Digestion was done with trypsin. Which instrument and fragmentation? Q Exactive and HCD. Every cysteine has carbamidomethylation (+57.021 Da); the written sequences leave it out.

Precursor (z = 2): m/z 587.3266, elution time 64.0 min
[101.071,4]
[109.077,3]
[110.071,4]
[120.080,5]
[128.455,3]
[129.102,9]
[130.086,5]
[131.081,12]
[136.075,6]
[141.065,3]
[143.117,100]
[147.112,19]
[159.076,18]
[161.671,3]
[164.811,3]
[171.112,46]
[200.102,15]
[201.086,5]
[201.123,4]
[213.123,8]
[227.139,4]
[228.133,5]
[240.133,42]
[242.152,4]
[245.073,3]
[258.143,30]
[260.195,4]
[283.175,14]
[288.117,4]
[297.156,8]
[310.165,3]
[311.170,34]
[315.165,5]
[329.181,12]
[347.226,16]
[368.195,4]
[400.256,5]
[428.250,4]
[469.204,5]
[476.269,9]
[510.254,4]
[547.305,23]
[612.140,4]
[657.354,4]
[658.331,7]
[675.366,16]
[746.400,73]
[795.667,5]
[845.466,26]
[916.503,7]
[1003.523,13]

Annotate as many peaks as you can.
| m/z | ion |
|---|---|
| 147.112 | y(1) +K |
| 260.195 | y(2) +L |
| 347.226 | y(3) +S |
| 476.269 | y(4) +E |
| 547.305 | y(5) +A |
| 675.366 | y(6) +Q |
| 746.400 | y(7) +A |
| 845.466 | y(8) +V |
| 916.503 | y(9) +A |
| 171.112 | b(2) +GL |
| 258.143 | b(3) +S |
| 329.181 | b(4) +A |
| 428.250 | b(5) +V |
| 129.102 | y(1)-H2O |
| 130.086 | y(1)-NH3 |
| 657.354 | y(6)-H2O |
| 658.331 | y(6)-NH3 |
| 240.133 | b(3)-H2O |
| 311.170 | b(4)-H2O |
| 143.117 | a(2) |
| 400.256 | a(5) |
| 131.081 | internal SA-CO |
| 141.065 | internal SA-H2O |
| 159.076 | internal SA |
| 200.102 | internal AQ |
| 201.086 | internal AE |
| 201.123 | internal LS |
| 288.117 | internal AES |
| 101.071 | Q immonium |

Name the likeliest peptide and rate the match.
1. GLSAVAQAESLK - 99%

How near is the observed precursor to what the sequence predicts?
Taking 587.3273 as the calculated m/z, the error equals -1.2 ppm.

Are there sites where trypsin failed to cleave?
None.

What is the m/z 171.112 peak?
The ion b(2) accounts for m/z 171.112: the first 2 residues (GL), charge 1+.

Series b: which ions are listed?
b2, b3, b4 and b5.